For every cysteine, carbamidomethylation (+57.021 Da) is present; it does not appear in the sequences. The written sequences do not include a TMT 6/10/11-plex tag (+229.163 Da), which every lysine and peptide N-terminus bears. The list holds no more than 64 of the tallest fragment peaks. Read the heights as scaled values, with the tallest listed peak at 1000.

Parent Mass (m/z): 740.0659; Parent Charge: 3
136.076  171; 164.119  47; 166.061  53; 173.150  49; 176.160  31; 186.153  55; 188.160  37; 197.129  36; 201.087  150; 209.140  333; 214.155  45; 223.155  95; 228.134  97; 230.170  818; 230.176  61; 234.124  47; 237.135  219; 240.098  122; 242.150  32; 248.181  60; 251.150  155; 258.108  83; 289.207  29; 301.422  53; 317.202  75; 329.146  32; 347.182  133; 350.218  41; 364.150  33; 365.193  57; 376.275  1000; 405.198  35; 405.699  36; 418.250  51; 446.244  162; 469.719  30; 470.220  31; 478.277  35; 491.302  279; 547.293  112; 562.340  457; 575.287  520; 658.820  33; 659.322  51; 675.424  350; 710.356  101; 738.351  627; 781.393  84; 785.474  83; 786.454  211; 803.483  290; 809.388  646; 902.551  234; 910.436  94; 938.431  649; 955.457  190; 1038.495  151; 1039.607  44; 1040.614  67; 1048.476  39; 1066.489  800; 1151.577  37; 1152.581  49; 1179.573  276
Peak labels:
| m/z | ion |
|---|---|
| 376.275 | y1 +K |
| 491.302 | y2 +D |
| 562.340 | y3 +A |
| 675.424 | y4 +L |
| 803.483 | y5 +Q |
| 902.551 | y6 +V |
| 1039.607 | y7 +H |
| 317.202 | b1 +S |
| 446.244 | b2 +E |
| 575.287 | b3 +E |
| 738.351 | b4 +Y |
| 809.388 | b5 +A |
| 938.431 | b6 +E |
| 1066.489 | b7 +Q |
| 1179.573 | b8 +L |
| 658.820 | b9++ +H |
| 785.474 | y5-H2O |
| 786.454 | y5-NH3 |
| 1048.476 | b7-H2O |
| 289.207 | a1 |
| 418.250 | a2 |
| 547.293 | a3 |
| 710.356 | a4 |
| 781.393 | a5 |
| 910.436 | a6 |
| 1038.495 | a7 |
| 1151.577 | a8 |
| 201.087 | internal-AE |
| 209.140 | internal-HV-CO |
| 214.155 | internal-QL-CO |
| 223.155 | internal-LH-CO |
| 228.134 | internal-VQ |
| 237.135 | internal-HV |
| 240.098 | internal-EQ-H2O |
| 242.150 | internal-QL |
| 251.150 | internal-LH |
| 258.108 | internal-EQ |
| 329.146 | internal-AEQ |
| 350.218 | internal-LHV |
| 364.150 | internal-EYA |
| 365.193 | internal-HVQ |
| 478.277 | internal-QLHV |
| 136.076 | Imm-Y |
| 230.170 | tag ion |
| 659.322 | b9++ 13C |
| 1152.581 | a8 13C |
First choice: SEEYAEQLHVQLADK
Confidence: very strong, 99%
Competing matches: none found
Modified residues: only the fixed ones
Molecular formula: C92[13C]8H158N22[15N]2O32
Mass error: +3.4 ppm
Explained intensity: 91%
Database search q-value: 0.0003
Observed mass: 2217.176 Da

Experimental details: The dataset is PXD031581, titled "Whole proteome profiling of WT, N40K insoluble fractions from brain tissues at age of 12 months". The sample material stems from Mus musculus. Conditions of this sample: run type: fraction series; material: hippocampus; time: 12 months of age; extract: RIPA-insoluble fraction (8 M urea, 2% SDS); tmt mix: wild type and N40K transgenic; fraction: 32. Digestion protease: trypsin. MS instrument: Q Exactive HF | fragmentation: HCD.